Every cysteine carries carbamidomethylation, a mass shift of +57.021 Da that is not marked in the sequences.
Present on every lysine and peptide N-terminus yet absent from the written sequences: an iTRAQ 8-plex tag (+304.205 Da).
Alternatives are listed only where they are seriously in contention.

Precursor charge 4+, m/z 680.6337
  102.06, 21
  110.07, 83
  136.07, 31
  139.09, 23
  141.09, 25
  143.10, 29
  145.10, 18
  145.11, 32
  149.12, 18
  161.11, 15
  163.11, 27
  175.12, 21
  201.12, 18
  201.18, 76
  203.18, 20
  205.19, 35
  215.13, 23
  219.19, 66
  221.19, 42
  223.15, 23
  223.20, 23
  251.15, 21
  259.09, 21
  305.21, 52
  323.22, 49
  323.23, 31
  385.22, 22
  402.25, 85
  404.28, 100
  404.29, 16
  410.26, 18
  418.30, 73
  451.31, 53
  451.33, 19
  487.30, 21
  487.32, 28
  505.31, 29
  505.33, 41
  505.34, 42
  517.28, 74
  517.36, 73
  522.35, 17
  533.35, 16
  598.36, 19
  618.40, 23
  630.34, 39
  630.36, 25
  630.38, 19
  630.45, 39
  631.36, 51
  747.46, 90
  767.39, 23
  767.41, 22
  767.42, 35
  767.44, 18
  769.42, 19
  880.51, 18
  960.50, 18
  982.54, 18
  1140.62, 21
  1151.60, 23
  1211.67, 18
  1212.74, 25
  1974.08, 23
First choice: ISIEMNGTLEDQLNHLKR - 90%
Formula: C103[13C]14H199N33[15N]2O36S
Calculated monoisotopic mass: 2718.4948 Da
Precursor mass error: +4.0 ppm
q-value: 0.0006
Taxon: Felis catus
Precursor neutral mass: 2718.506 Da
Fragment assignments:
175.12: y1
1212.74: y7
1151.60: y17^2
418.30: b1
505.33: b2
618.40: b3
747.46: b4
598.36: y7-NH3^2
487.32: b2-H2O
102.06: immonium E
110.07: immonium H
305.21: cleaved tag

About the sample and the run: The specimen is from Felis catus. Recorded for this sample: time: 7 days post-infection. Protein cleavage by trypsin. Spectra from TripleTOF 5600.